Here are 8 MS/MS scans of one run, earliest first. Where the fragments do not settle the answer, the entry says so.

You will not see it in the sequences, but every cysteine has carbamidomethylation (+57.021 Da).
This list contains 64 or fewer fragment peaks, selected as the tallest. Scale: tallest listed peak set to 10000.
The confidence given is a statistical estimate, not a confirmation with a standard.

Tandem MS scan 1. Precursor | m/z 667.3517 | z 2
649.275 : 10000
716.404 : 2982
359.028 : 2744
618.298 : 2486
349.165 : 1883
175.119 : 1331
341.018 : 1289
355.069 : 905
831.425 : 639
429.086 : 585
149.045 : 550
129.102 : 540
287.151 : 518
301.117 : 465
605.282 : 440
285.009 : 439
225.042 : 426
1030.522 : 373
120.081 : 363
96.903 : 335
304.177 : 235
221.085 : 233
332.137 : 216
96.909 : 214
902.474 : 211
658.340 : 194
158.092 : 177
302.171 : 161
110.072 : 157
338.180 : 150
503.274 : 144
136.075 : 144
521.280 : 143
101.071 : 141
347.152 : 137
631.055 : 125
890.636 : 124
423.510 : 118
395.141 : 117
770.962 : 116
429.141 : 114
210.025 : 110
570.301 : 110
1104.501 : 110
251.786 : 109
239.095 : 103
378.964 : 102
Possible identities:
1. FRQAN[Deamidated]ASLQAAR	good
Annotation:
649.275 : 10000 n/a
716.404 : 2982 y7
359.028 : 2744 n/a
618.298 : 2486 b5
349.165 : 1883 n/a
175.119 : 1331 y1
341.018 : 1289 n/a
355.069 : 905 n/a
831.425 : 639 y8
429.086 : 585 n/a
149.045 : 550 n/a
129.102 : 540 n/a
287.151 : 518 b2-NH3
301.117 : 465 n/a
605.282 : 440 n/a
285.009 : 439 n/a
225.042 : 426 n/a
1030.522 : 373 y10
120.081 : 363 F immonium
96.903 : 335 n/a
304.177 : 235 b2
221.085 : 233 n/a
332.137 : 216 n/a
96.909 : 214 n/a
902.474 : 211 y9
658.340 : 194 precursor-H2O²⁺
158.092 : 177 y1-NH3
302.171 : 161 n/a
110.072 : 157 n/a
338.180 : 150 n/a
503.274 : 144 b4
136.075 : 144 n/a
521.280 : 143 n/a
101.071 : 141 Q immonium
347.152 : 137 n/a
631.055 : 125 n/a
890.636 : 124 n/a
423.510 : 118 n/a
395.141 : 117 n/a
770.962 : 116 n/a
429.141 : 114 n/a
210.025 : 110 n/a
570.301 : 110 n/a
1104.501 : 110 n/a
251.786 : 109 n/a
239.095 : 103 n/a
378.964 : 102 n/a

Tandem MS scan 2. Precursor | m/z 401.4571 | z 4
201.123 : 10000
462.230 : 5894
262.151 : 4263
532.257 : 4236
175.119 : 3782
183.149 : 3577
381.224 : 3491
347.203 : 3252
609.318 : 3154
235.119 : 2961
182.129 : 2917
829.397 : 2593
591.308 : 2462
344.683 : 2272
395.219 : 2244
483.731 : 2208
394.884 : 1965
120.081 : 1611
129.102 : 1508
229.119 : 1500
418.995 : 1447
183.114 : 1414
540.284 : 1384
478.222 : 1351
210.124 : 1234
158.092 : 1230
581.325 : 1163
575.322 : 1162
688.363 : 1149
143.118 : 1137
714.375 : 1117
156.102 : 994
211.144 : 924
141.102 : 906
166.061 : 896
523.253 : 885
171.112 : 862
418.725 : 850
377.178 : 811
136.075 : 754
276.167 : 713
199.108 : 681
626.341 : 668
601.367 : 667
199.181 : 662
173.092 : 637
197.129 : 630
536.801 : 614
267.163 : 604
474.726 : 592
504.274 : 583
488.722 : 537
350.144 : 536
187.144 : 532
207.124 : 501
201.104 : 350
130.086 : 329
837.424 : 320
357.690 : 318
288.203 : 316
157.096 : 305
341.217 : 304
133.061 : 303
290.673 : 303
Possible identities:
1. DITPIPHN[Deamidated]GCRPPK	good
Annotation:
201.123 : 10000 a2
462.230 : 5894 n/a
262.151 : 4263 n/a
532.257 : 4236 y9²⁺
175.119 : 3782 n/a
183.149 : 3577 n/a
381.224 : 3491 n/a
347.203 : 3252 n/a
609.318 : 3154 n/a
235.119 : 2961 n/a
182.129 : 2917 n/a
829.397 : 2593 y7
591.308 : 2462 n/a
344.683 : 2272 n/a
395.219 : 2244 n/a
483.731 : 2208 y8²⁺
394.884 : 1965 n/a
120.081 : 1611 n/a
129.102 : 1508 y1-H2O
229.119 : 1500 b2
418.995 : 1447 n/a
183.114 : 1414 n/a
540.284 : 1384 n/a
478.222 : 1351 n/a
210.124 : 1234 n/a
158.092 : 1230 n/a
581.325 : 1163 n/a
575.322 : 1162 n/a
688.363 : 1149 n/a
143.118 : 1137 n/a
714.375 : 1117 y6
156.102 : 994 n/a
211.144 : 924 n/a
141.102 : 906 n/a
166.061 : 896 n/a
523.253 : 885 n/a
171.112 : 862 y3²⁺
418.725 : 850 n/a
377.178 : 811 n/a
136.075 : 754 n/a
276.167 : 713 n/a
199.108 : 681 n/a
626.341 : 668 n/a
601.367 : 667 n/a
199.181 : 662 n/a
173.092 : 637 n/a
197.129 : 630 n/a
536.801 : 614 n/a
267.163 : 604 n/a
474.726 : 592 n/a
504.274 : 583 n/a
488.722 : 537 n/a
350.144 : 536 int. PHN[Deamidated]
187.144 : 532 n/a
207.124 : 501 n/a
201.104 : 350 n/a
130.086 : 329 y1-NH3
837.424 : 320 n/a
357.690 : 318 y6²⁺
288.203 : 316 n/a
157.096 : 305 n/a
341.217 : 304 y3
133.061 : 303 n/a
290.673 : 303 n/a

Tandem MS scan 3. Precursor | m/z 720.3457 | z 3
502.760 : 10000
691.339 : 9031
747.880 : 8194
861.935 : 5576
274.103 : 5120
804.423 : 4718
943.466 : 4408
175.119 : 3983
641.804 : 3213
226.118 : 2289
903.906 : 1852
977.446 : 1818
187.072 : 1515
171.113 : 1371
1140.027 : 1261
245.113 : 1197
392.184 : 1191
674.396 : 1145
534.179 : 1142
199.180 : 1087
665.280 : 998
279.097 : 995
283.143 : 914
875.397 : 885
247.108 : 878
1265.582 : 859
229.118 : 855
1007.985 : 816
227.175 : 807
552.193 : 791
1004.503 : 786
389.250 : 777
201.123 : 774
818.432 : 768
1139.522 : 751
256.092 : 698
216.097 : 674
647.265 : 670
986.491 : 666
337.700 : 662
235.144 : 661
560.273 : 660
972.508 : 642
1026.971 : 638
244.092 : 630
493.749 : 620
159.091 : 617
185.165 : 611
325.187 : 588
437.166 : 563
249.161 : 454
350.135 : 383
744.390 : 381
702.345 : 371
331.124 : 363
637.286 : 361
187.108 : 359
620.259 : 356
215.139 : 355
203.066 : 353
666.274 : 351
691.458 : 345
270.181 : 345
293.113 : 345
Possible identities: unidentified

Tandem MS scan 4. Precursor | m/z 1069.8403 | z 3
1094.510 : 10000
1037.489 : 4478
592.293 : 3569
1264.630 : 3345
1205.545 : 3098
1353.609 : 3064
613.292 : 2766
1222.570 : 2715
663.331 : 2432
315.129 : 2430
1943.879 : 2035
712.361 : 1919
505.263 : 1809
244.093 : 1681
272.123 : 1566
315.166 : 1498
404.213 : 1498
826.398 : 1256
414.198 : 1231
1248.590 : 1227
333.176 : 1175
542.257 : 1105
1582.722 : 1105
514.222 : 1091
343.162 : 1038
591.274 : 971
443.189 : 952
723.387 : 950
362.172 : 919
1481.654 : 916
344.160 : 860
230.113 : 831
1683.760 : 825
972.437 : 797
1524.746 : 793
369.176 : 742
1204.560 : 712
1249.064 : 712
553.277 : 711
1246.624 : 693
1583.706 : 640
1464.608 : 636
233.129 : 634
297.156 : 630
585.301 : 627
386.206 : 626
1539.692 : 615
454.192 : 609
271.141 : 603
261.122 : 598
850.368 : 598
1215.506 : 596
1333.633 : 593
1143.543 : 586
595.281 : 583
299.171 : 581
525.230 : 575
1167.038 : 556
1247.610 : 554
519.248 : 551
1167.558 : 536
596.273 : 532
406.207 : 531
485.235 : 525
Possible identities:
1. VDGAAQAVYNKFPYTTQMQGPNYASTAEGK	firm
Annotation:
1094.510 : 10000 y11
1037.489 : 4478 y10
592.293 : 3569 y6
1264.630 : 3345 b12
1205.545 : 3098 y12-NH3
1353.609 : 3064 y13
613.292 : 2766 b7
1222.570 : 2715 y12
663.331 : 2432 y7
315.129 : 2430 int. DGAA
1943.879 : 2035 y18
712.361 : 1919 b8
505.263 : 1809 y5
244.093 : 1681 int. DGA
272.123 : 1566 b3
315.166 : 1498 y3-H2O
404.213 : 1498 y4
826.398 : 1256 y8
414.198 : 1231 b5
1248.590 : 1227 n/a
333.176 : 1175 y3
542.257 : 1105 b6
1582.722 : 1105 y15
514.222 : 1091 n/a
343.162 : 1038 b4
591.274 : 971 int. PYTTQ
443.189 : 952 n/a
723.387 : 950 n/a
362.172 : 919 int. PYT
1481.654 : 916 y14
344.160 : 860 int. PYT-H2O
230.113 : 831 int. TQ
1683.760 : 825 y16
972.437 : 797 y18²⁺
1524.746 : 793 b14
369.176 : 742 n/a
1204.560 : 712 y12-H2O
1249.064 : 712 n/a
553.277 : 711 int. YNKF
1246.624 : 693 b12-H2O
1583.706 : 640 n/a
1464.608 : 636 n/a
233.129 : 634 int. PY-CO
297.156 : 630 n/a
585.301 : 627 a7
386.206 : 626 y4-H2O
1539.692 : 615 n/a
454.192 : 609 n/a
271.141 : 603 int. AAQ
261.122 : 598 int. PY
850.368 : 598 n/a
1215.506 : 596 n/a
1333.633 : 593 y24²⁺
1143.543 : 586 n/a
595.281 : 583 b7-H2O
299.171 : 581 int. QAV
525.230 : 575 b6-NH3
1167.038 : 556 y21²⁺
1247.610 : 554 b12-NH3
519.248 : 551 y10²⁺
1167.558 : 536 n/a
596.273 : 532 n/a
406.207 : 531 int. YNK
485.235 : 525 n/a

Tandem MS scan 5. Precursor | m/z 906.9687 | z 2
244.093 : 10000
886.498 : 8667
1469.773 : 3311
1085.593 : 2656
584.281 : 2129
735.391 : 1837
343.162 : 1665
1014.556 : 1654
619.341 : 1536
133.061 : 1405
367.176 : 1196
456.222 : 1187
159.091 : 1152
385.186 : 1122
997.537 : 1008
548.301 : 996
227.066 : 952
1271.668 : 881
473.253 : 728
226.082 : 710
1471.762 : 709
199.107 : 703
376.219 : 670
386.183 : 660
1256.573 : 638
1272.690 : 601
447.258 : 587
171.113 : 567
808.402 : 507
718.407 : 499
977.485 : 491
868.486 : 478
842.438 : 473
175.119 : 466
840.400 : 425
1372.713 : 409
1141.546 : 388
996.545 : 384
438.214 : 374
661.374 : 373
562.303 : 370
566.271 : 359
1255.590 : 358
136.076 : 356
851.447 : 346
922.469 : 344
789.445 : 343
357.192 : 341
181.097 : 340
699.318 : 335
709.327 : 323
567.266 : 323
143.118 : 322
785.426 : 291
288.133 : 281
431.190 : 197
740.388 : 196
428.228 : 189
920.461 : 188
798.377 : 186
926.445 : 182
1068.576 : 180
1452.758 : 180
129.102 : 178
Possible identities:
1. DQVPTWAQPAVATATQK isolated at M+1	firm
Annotation:
244.093 : 10000 b2
886.498 : 8667 y9
1469.773 : 3311 y14
1085.593 : 2656 y11
584.281 : 2129 int. PTWAQ
735.391 : 1837 y14²⁺
343.162 : 1665 b3
1014.556 : 1654 y10
619.341 : 1536 y6
133.061 : 1405 n/a
367.176 : 1196 int. PTW-H2O
456.222 : 1187 int. PTWA
159.091 : 1152 W immonium
385.186 : 1122 int. PTW
997.537 : 1008 y10-NH3
548.301 : 996 y5
227.066 : 952 b2-NH3
1271.668 : 881 y12
473.253 : 728 n/a
226.082 : 710 b2-H2O
1471.762 : 709 n/a
199.107 : 703 int. PT
376.219 : 670 y3
386.183 : 660 int. WAQ
1256.573 : 638 n/a
1272.690 : 601 n/a
447.258 : 587 y4
171.113 : 567 int. AV
808.402 : 507 n/a
718.407 : 499 y7
977.485 : 491 n/a
868.486 : 478 y9-H2O
842.438 : 473 n/a
175.119 : 466 n/a
840.400 : 425 n/a
1372.713 : 409 y13
1141.546 : 388 n/a
996.545 : 384 y10-H2O
438.214 : 374 n/a
661.374 : 373 n/a
562.303 : 370 n/a
566.271 : 359 n/a
1255.590 : 358 n/a
136.076 : 356 n/a
851.447 : 346 n/a
922.469 : 344 n/a
789.445 : 343 y8
357.192 : 341 n/a
181.097 : 340 int. PT-H2O
699.318 : 335 n/a
709.327 : 323 b6-H2O
567.266 : 323 n/a
143.118 : 322 int. AV-CO
785.426 : 291 n/a
288.133 : 281 int. TW
431.190 : 197 n/a
740.388 : 196 n/a
428.228 : 189 n/a
920.461 : 188 n/a
798.377 : 186 b7
926.445 : 182 b8
1068.576 : 180 y11-NH3
1452.758 : 180 y14-NH3
129.102 : 178 y1-H2O

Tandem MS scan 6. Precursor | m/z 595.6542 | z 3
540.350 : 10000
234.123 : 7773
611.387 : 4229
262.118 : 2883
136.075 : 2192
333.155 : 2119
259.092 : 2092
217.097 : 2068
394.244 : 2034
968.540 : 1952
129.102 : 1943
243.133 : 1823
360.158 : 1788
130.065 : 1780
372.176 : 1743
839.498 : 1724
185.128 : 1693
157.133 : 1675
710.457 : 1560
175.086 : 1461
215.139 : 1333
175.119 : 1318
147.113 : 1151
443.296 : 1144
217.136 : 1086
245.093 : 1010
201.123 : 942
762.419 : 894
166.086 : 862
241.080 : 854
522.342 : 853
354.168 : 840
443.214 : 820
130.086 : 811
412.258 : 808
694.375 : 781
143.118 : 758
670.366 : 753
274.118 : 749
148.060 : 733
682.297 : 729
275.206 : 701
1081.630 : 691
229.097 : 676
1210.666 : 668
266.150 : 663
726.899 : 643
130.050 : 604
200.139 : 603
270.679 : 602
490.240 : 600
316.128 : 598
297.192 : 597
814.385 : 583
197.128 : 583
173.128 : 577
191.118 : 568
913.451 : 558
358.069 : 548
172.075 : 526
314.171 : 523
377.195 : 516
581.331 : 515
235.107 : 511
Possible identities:
1. NFALEELEEVAPPAKK	firm
Annotation:
540.350 : 10000 y5
234.123 : 7773 a2
611.387 : 4229 y6
262.118 : 2883 b2
136.075 : 2192 n/a
333.155 : 2119 b3
259.092 : 2092 int. EE
217.097 : 2068 n/a
394.244 : 2034 int. PPAK
968.540 : 1952 y9
129.102 : 1943 y1-H2O
243.133 : 1823 int. LE
360.158 : 1788 n/a
130.065 : 1780 n/a
372.176 : 1743 int. LEE
839.498 : 1724 y8
185.128 : 1693 int. AL
157.133 : 1675 int. AL-CO
710.457 : 1560 y7
175.086 : 1461 n/a
215.139 : 1333 int. LE-CO
175.119 : 1318 n/a
147.113 : 1151 y1
443.296 : 1144 y4
217.136 : 1086 n/a
245.093 : 1010 b2-NH3
201.123 : 942 n/a
762.419 : 894 y14²⁺
166.086 : 862 n/a
241.080 : 854 int. EE-H2O
522.342 : 853 n/a
354.168 : 840 int. LEE-H2O
443.214 : 820 int. ALEE
130.086 : 811 y1-NH3
412.258 : 808 n/a
694.375 : 781 n/a
143.118 : 758 n/a
670.366 : 753 n/a
274.118 : 749 n/a
148.060 : 733 n/a
682.297 : 729 n/a
275.206 : 701 y2
1081.630 : 691 y10
229.097 : 676 n/a
1210.666 : 668 y11
266.150 : 663 int. APP
726.899 : 643 y13²⁺
130.050 : 604 n/a
200.139 : 603 int. AK
270.679 : 602 y5²⁺
490.240 : 600 n/a
316.128 : 598 b3-NH3
297.192 : 597 int. PAK
814.385 : 583 n/a
197.128 : 583 n/a
173.128 : 577 n/a
191.118 : 568 n/a
913.451 : 558 n/a
358.069 : 548 n/a
172.075 : 526 n/a
314.171 : 523 int. ALE
377.195 : 516 n/a
581.331 : 515 n/a
235.107 : 511 n/a

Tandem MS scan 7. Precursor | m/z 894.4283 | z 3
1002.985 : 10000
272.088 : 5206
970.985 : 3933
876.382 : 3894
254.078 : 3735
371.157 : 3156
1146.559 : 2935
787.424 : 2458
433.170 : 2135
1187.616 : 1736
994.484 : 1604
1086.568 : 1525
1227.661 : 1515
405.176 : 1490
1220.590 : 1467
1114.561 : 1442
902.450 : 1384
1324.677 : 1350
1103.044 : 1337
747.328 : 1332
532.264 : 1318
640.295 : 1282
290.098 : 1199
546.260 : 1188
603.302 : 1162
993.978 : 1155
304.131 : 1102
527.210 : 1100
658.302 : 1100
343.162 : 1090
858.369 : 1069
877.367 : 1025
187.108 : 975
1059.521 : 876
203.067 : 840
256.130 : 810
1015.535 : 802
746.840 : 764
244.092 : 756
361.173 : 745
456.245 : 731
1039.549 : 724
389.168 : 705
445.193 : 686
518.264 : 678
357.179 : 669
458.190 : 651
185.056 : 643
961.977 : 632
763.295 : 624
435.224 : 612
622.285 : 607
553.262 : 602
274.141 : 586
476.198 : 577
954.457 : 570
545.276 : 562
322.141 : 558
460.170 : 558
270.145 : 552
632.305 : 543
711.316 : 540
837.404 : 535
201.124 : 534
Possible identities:
1. DSSVSSLPSFTTM[Oxidation]HTALDALAGHYR isolated at M+1	firm
Annotation:
1002.985 : 10000 y18²⁺
272.088 : 5206 b3-H2O
970.985 : 3933 y18-CH4SO²⁺
876.382 : 3894 n/a
254.078 : 3735 n/a
371.157 : 3156 b4-H2O
1146.559 : 2935 y21²⁺
787.424 : 2458 y7
433.170 : 2135 n/a
1187.616 : 1736 y11
994.484 : 1604 y18-NH3²⁺
1086.568 : 1525 y10
1227.661 : 1515 n/a
405.176 : 1490 n/a
1220.590 : 1467 n/a
1114.561 : 1442 y21-CH4SO²⁺
902.450 : 1384 y8
1324.677 : 1350 y12
1103.044 : 1337 y20²⁺
747.328 : 1332 b14²⁺
532.264 : 1318 y4
640.295 : 1282 n/a
290.098 : 1199 b3
546.260 : 1188 n/a
603.302 : 1162 y5
993.978 : 1155 y18-H2O²⁺
304.131 : 1102 n/a
527.210 : 1100 n/a
658.302 : 1100 b7-H2O
343.162 : 1090 n/a
858.369 : 1069 n/a
877.367 : 1025 n/a
187.108 : 975 int. SV
1059.521 : 876 y19²⁺
203.067 : 840 b2
256.130 : 810 int. SSV-H2O
1015.535 : 802 y9
746.840 : 764 n/a
244.092 : 756 n/a
361.173 : 745 a4
456.245 : 731 n/a
1039.549 : 724 n/a
389.168 : 705 b4
445.193 : 686 n/a
518.264 : 678 n/a
357.179 : 669 n/a
458.190 : 651 b5-H2O
185.056 : 643 b2-H2O
961.977 : 632 n/a
763.295 : 624 n/a
435.224 : 612 n/a
622.285 : 607 n/a
553.262 : 602 n/a
274.141 : 586 int. SSV
476.198 : 577 b5
954.457 : 570 y17²⁺
545.276 : 562 n/a
322.141 : 558 n/a
460.170 : 558 n/a
270.145 : 552 n/a
632.305 : 543 n/a
711.316 : 540 n/a
837.404 : 535 y15²⁺
201.124 : 534 int. SL

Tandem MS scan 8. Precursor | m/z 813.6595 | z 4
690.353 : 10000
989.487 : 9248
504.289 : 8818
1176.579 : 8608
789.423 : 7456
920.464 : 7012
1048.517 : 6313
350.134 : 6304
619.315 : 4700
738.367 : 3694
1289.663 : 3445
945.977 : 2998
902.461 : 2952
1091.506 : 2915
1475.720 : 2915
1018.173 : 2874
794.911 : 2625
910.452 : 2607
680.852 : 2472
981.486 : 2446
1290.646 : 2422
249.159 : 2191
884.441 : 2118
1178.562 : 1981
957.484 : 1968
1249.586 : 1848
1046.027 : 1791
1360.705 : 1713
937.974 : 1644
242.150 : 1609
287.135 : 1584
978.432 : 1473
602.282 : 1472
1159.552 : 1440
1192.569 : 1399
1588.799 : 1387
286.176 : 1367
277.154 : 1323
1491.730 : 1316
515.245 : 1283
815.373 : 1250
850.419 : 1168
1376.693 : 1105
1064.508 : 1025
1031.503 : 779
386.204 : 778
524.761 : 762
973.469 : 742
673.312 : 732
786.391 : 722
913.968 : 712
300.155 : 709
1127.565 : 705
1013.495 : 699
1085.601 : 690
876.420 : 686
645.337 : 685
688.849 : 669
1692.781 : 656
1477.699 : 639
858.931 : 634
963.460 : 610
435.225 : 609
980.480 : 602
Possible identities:
1. VVSQADARGEYLSASQLDALQQMVADSNKR isolated at M+1	firm
Annotation:
690.353 : 10000 y6
989.487 : 9248 n/a
504.289 : 8818 y4
1176.579 : 8608 b11
789.423 : 7456 y7
920.464 : 7012 y8
1048.517 : 6313 y9
350.134 : 6304 int. GEY
619.315 : 4700 y5
738.367 : 3694 y13²⁺
1289.663 : 3445 b12
945.977 : 2998 b18²⁺
902.461 : 2952 y16²⁺
1091.506 : 2915 n/a
1475.720 : 2915 y13
1018.173 : 2874 y28³⁺
794.911 : 2625 y14²⁺
910.452 : 2607 n/a
680.852 : 2472 y12²⁺
981.486 : 2446 b19²⁺
1290.646 : 2422 y23²⁺
249.159 : 2191 int. YL-CO
884.441 : 2118 y24³⁺
1178.562 : 1981 n/a
957.484 : 1968 n/a
1249.586 : 1848 n/a
1046.027 : 1791 n/a
1360.705 : 1713 y12
937.974 : 1644 y17²⁺
242.150 : 1609 int. QL
287.135 : 1584 int. SQA
978.432 : 1473 n/a
602.282 : 1472 y5-NH3
1159.552 : 1440 b11-NH3
1192.569 : 1399 n/a
1588.799 : 1387 y14
286.176 : 1367 b3
277.154 : 1323 int. YL
1491.730 : 1316 n/a
515.245 : 1283 n/a
815.373 : 1250 n/a
850.419 : 1168 y15-NH3²⁺
1376.693 : 1105 b13
1064.508 : 1025 n/a
1031.503 : 779 y9-NH3
386.204 : 778 y7-H2O²⁺
524.761 : 762 y9²⁺
973.469 : 742 n/a
673.312 : 732 n/a
786.391 : 722 y14-NH3²⁺
913.968 : 712 n/a
300.155 : 709 int. LDA
1127.565 : 705 n/a
1013.495 : 699 b10
1085.601 : 690 n/a
876.420 : 686 n/a
645.337 : 685 b12²⁺
688.849 : 669 b13²⁺
1692.781 : 656 n/a
1477.699 : 639 n/a
858.931 : 634 y15²⁺
963.460 : 610 n/a
435.225 : 609 int. YLSA
980.480 : 602 n/a

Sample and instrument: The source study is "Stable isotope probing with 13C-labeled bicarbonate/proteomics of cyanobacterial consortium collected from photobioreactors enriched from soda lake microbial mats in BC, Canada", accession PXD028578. The sample derives from Phormidium sp. OSCR. Cell pellets lysed in SDT buffer with bead beating and heating; FASP tryptic digestion; nanoLC on 50 cm PepMap C18 column, 260 min gradient, Q Exactive Plus Orbitrap; 13C/12C of peptides by Calis-p. The sample: material: cell pellet; treatment: 13C-bicarbonate (2% 13C); setting: stirred photobioreactor, 16:8 h light:dark. The digest was prepared with trypsin. The method of fragmentation was HCD.